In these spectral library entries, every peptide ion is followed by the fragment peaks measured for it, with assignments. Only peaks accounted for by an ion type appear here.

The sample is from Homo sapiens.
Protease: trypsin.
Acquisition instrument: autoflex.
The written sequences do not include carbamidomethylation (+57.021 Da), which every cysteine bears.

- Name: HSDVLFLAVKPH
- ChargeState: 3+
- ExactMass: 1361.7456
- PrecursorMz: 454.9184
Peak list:
225.098=6 b2+; 235.118=14 y2-H2O+; 322.116=8 b3-H2O+; 340.122=10 b3+; 381.230=7 y3+
411.196=30 a4+; 415.217=6 SDVL internal; 421.180=9 b4-H2O+; 439.190=57 b4+; 480.284=10 y4+
524.280=8 a5+; 534.259=8 b5-H2O+; 551.329=53 y5+; 552.274=100 b5+; 664.419=18 y6+
671.348=19 a6+; 699.342=51 b6+; 784.427=5 a7+; 811.482=9 y7+; 812.431=14 b7+
883.462=6 b8+
//
Probability: 99%